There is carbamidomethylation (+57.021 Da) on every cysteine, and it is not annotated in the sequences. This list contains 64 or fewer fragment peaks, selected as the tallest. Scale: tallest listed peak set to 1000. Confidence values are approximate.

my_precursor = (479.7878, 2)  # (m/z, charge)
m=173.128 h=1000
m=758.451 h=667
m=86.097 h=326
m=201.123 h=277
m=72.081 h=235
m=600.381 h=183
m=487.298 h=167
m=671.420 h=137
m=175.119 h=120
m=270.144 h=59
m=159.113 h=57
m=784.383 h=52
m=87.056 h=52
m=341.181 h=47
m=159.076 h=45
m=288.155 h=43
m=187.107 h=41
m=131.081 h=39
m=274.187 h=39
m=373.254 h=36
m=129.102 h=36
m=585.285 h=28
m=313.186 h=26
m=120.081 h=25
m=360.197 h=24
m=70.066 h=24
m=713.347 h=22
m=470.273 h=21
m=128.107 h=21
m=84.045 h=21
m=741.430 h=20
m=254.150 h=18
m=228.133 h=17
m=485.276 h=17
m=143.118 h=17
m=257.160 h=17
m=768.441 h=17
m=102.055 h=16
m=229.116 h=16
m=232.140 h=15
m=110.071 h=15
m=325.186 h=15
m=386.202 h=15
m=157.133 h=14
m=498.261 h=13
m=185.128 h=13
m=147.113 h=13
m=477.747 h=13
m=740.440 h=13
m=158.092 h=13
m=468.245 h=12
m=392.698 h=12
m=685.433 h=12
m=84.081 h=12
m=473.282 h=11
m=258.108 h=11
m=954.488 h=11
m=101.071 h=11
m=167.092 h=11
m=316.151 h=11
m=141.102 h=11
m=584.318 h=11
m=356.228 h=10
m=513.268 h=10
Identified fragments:
imm. V	72.081
imm. L/I	86.097
imm. N	87.056
int SA-CO	131.081
int AL-CO	157.133
y1-NH3	158.092
int SA	159.076
a2	173.128
y1	175.119
int AL	185.128
b2	201.123
int LN	228.133
y2-NH3	257.160
b3-H2O	270.144
y2	274.187
b3	288.155
int NVV	313.186
b4-H2O	341.181
y3-NH3	356.228
y3	373.254
int SALN	386.202
y4-NH3	470.273
y4	487.298
y5	600.381
y6	671.420
y7-H2O	740.440
y7-NH3	741.430
y7	758.451
Suggested sequence: SLSALNVVR - 0.99
Modified residues: none
Formula: C41H75N13O13
Calculated mass: 957.5607 Da
Error: +0.3 ppm
Intensity explained: 84%
Backbone bonds with an ion: 7 of 8
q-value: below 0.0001
Source protein: Phthiocerol/phthiodiolone dimycocerosyl transferase (RAM_03305, A0A9R0NR74)
Another precursor seems to contribute: VSVEAGIAQSWHR, charge 3, m/z 480.58; its peaks: b2 187.107, y4 585.285, y5 713.347, y6 784.383, y8 954.488

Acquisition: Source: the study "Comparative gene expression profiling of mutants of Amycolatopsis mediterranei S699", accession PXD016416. This sample is of Amycolatopsis mediterranei S699 origin. Sample conditions: material: cells. The enzyme used for digestion was trypsin. Analysis was carried out on Q Exactive.